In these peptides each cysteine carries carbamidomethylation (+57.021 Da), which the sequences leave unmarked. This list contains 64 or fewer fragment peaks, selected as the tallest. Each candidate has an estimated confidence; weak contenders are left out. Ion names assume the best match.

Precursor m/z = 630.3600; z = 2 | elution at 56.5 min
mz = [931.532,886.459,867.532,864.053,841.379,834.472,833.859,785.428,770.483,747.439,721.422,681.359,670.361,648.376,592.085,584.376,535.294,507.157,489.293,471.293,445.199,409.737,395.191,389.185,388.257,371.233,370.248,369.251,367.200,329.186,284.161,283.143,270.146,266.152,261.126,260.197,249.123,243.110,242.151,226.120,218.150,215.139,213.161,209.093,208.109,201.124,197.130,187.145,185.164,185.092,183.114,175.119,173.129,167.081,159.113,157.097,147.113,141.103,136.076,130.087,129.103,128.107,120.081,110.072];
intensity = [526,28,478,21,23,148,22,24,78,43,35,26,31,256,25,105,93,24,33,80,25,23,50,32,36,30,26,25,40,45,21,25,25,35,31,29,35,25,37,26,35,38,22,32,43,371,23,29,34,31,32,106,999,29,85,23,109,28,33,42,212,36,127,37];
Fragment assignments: [(147.113, "y1 +K"), (260.197, "y2 +L"), (388.257, "y3 +Q"), (535.294, "y4 +M[+15.9949]"), (648.376, "y5 +L"), (747.439, "y6 +V"), (834.472, "y7 +S"), (931.532, "y8 +P"), (201.124, "b2 +SL"), (329.186, "b3 +Q"), (129.103, "y1-H2O"), (130.087, "y1-NH3"), (370.248, "y3-H2O"), (371.233, "y3-NH3"), (471.293, "y4-CH4SO"), (584.376, "y5-CH4SO"), (770.483, "y7-CH4SO"), (867.532, "y8-CH4SO"), (183.114, "b2-H2O"), (173.129, "a2"), (157.097, "PS-CO internal"), (167.081, "PS-H2O internal"), (185.092, "PS internal"), (185.164, "VL-CO internal"), (213.161, "VL internal"), (226.120, "QP internal"), (242.151, "LQ internal"), (261.126, "LM[+15.9949] internal"), (266.152, "PSV-H2O internal"), (284.161, "PSV internal"), (389.185, "LM[+15.9949]Q internal")]
Potential peptides:
1. SLQPSVLM[+15.9949]QLK	fairly high
PTMs: oxidation on M8; Chemical formula: C55H98N14O17S; Calculated mass: 1258.6955 Da; Mass error: +7.9 ppm; Matched intensity: 77%; Organism: Homo sapiens; Residues whose order the peaks leave open: S1-L2

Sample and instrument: The material is from Homo sapiens. Digestion: trypsin. Fragment ions were generated by HCD.